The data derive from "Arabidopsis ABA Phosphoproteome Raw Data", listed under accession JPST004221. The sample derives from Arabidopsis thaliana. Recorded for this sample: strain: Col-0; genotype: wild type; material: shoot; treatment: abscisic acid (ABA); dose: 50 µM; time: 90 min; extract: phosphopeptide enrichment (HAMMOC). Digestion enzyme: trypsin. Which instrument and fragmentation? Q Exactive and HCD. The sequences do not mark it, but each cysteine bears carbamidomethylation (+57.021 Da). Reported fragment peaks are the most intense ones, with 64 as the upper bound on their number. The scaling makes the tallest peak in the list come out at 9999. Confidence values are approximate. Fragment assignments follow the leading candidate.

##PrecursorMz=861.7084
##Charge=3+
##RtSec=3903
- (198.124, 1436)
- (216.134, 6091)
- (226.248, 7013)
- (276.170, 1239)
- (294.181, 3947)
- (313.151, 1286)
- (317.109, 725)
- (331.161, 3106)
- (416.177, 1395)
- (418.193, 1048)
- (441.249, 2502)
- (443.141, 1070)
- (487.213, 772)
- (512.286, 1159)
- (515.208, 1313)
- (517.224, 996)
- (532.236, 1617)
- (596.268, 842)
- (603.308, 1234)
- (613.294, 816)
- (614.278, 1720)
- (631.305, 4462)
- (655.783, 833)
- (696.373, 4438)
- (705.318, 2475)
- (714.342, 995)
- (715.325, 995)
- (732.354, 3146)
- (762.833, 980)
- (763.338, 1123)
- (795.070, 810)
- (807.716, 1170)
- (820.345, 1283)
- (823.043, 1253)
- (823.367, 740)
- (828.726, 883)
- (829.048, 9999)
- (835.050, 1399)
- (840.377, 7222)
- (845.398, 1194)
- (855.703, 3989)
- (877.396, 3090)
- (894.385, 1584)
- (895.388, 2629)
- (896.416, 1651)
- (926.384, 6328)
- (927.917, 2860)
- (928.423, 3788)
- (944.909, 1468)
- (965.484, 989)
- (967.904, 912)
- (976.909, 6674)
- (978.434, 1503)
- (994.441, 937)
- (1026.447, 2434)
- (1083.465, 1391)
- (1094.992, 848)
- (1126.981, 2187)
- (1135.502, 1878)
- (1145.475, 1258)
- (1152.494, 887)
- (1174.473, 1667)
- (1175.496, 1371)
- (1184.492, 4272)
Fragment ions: 294.181 y2 +FK, 441.249 y3 +F, 512.286 y4 +A, 696.373 y6 +PS, 655.783 y11(2+), 705.318 y12(2+) +V, 762.833 y13(2+) +D, 820.345 y14(2+) +D, 926.384 y16(2+) +PD, 976.909 y17(2+) +T, 1026.447 y18(2+) +V, 1083.465 y19(2+) +N, 1126.981 y20(2+) +S, 1184.492 y21(2+) +D, 216.134 b2 +SK, 331.161 b3 +D, 418.193 b4 +S, 532.236 b5 +N, 631.305 b6 +V, 732.354 b7 +T, 1145.475 b21(2+), 276.170 y2-18, 877.396 y16-98(2+), 894.385 y16-64(2+), 927.917 y17-98(2+), 944.909 y17-64(2+), 967.904 y17-18(2+), 994.441 y18-64(2+), 1135.502 y21-98(2+), 1152.494 y21-64(2+), 1175.496 y21-18(2+), 198.124 b2-18, 313.151 b3-18, 515.208 b5-17, 613.294 b6-18, 614.278 b6-17, 714.342 b7-18, 715.325 b7-17, 895.388 b17-98(2+), 603.308 a6, 829.048 parent-98(3+), 840.377 parent-64(3+), 855.703 parent-18(3+), 317.109 internal DSN, 416.177 internal DSNV, 443.141 internal PDDD, 763.338 y13(2+) iso1, 928.423 y17-98(2+) iso1
Interpretation: SKDSNVTPDDDVSGM[+15.9949]RS[+79.9663]PSAFFK - leaning, 80%; SKDSNVTPDDDVS[+79.9663]GM[+15.9949]RSPSAFFK - doubtful, 15%
Observed mass: 2582.103 Da